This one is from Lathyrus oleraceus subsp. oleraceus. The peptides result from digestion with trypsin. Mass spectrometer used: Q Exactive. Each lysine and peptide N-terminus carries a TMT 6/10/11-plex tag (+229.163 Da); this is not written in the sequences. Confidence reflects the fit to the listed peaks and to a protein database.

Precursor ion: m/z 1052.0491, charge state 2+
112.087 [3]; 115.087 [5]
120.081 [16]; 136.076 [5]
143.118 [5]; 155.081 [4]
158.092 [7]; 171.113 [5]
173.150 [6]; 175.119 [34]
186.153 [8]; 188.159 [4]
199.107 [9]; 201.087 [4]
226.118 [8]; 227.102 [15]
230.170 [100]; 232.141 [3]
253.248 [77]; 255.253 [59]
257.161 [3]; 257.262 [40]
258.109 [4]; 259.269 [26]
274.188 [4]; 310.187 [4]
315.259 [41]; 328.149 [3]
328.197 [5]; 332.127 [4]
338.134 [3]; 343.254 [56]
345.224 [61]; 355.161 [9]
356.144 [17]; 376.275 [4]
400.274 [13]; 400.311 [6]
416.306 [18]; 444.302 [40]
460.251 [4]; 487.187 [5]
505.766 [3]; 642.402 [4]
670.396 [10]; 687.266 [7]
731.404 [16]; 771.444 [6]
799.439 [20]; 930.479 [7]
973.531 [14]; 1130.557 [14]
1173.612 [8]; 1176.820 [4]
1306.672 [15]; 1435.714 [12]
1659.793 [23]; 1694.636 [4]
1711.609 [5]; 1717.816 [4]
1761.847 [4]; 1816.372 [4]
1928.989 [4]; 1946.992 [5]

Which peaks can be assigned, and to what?
175.119 [y1 +R]; 274.188 [y2 +V]; 345.224 [y3 +A]; 460.251 [y4 +D]; 731.404 [y7 +SLA]; 973.531 [y9 +IE]; 1173.612 [y11 +AE]; 1659.793 [y15]; 343.254 [b1 +L]; 444.302 [b2 +T]; 670.396 [b4 +PE]; 799.439 [b5 +E]; 930.479 [b6 +M]; 1130.557 [b8 +AE]; 158.092 [y1-NH3]; 257.161 [y2-NH3]; 328.197 [y3-NH3]; 315.259 [a1]; 416.306 [a2]; 642.402 [a4]; 771.444 [a5]; 143.118 [int AV-CO]; 171.113 [int AV]; 199.107 [int TP]; 201.087 [int AE]; 227.102 [int PE]; 258.109 [int ADA]; 328.149 [int TPE]; 332.127 [int EMA]; 338.134 [int PEE-H2O]; 356.144 [int PEE]; 487.187 [int PEEM]; 687.266 [int PEEMAE]; 112.087 [immonium R-NH3]; 230.170 [whole tag]

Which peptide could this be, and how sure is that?
LTPEEMAEIESLADAVR - very strong, 99%